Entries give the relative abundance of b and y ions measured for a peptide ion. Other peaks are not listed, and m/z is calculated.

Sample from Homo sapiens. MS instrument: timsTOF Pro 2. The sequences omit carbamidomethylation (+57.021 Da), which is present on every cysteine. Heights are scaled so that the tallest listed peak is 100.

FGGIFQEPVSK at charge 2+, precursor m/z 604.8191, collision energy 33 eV
234.145 25 y2
262.119 15 b3
333.213 23 y3
375.203 14 b4
430.266 44 y4
522.271 30 b5
559.309 16 y5
650.330 15 b6
687.367 53 y6
779.372 11 b7
834.436 100 y7
947.520 8 y8
975.493 23 b9
1004.541 28 y9
1061.563 15 y10

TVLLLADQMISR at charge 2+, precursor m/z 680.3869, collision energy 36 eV
314.207 36 b3
506.276 15 y4
540.376 25 b5
634.334 28 y5
749.361 18 y6
820.398 100 y7
854.498 20 b8
933.482 33 y8
1046.566 16 y9
1159.650 14 y10

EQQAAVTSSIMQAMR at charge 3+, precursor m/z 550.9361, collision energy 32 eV
258.108 72 b2
306.159 89 y2
318.651 84 y5 2+
377.197 100 y3
386.167 36 b3
457.204 29 b4
505.255 67 y4
512.749 80 y9 2+
528.241 72 b5
627.310 84 b6
636.296 80 y5
728.357 72 b7
749.380 72 y6
836.412 84 y7
902.421 38 b9
923.444 70 y8
1024.491 69 y9

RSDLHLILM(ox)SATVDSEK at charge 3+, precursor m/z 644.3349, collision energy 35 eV
305.159 45 b5 2+
359.167 36 b3
361.701 27 b6 2+
363.187 31 y3
418.243 100 b7 2+
472.251 50 b4
474.785 46 b8 2+
478.214 37 y4
548.303 52 b9 2+
548.763 29 y10 2+
577.283 36 y5
609.310 36 b5
627.337 26 b11 2+
677.861 44 b12 2+
678.330 9 y6
722.394 21 b6
749.368 20 y7
784.909 38 b14 2+
786.919 30 y14 2+
835.478 48 b7
836.400 45 y8
892.946 20 b16 2+
948.562 23 b8
983.435 33 y9
1096.519 21 y10
1209.603 12 y11

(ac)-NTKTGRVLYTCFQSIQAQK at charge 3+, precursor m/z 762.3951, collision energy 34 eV
538.298 76 b9 2+
555.274 70 y9 2+
588.822 81 b10 2+
605.798 100 y10 2+
700.374 72 b6
742.372 81 b12 2+
802.442 37 y7
899.967 81 y15 2+
1006.007 67 b17 2+
1014.538 65 y17 2+
1075.589 81 b9
1109.541 32 y9
1210.589 46 y10

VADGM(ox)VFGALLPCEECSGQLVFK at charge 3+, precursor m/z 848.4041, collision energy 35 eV
294.181 78 y2
343.161 58 b4
393.250 68 y3
490.197 84 b5
506.334 41 y4
589.265 58 b6
634.392 39 y5
691.414 32 y6
727.326 100 y12 2+
736.333 42 b7
778.446 27 y7
783.868 41 y13 2+
793.355 39 b8
864.392 51 b9
875.929 55 y15 2+
938.476 49 y8
977.476 58 b10
977.974 24 y17 2+
1067.519 34 y9
1090.560 50 b11
1196.562 52 y10
1356.592 28 y11
1453.645 47 y12

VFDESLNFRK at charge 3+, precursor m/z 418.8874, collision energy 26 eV
382.724 54 y6 2+
447.246 76 y7 2+
504.759 100 y8 2+
564.325 37 y4
578.293 51 y9 2+
677.409 42 y5
764.441 63 y6
893.484 37 y7
1008.511 46 y8

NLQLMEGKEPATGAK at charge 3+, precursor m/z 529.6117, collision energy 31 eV
356.193 100 b3
376.219 94 y4
401.227 75 y8 2+
447.256 50 y5
469.277 79 b4
494.259 71 y10 2+
544.309 71 y6
559.779 75 y11 2+
600.317 58 b5
616.321 69 y12 2+
673.352 58 y7
680.350 73 y13 2+
858.468 41 y9
987.511 54 y10
1043.519 26 b9
1118.551 41 y11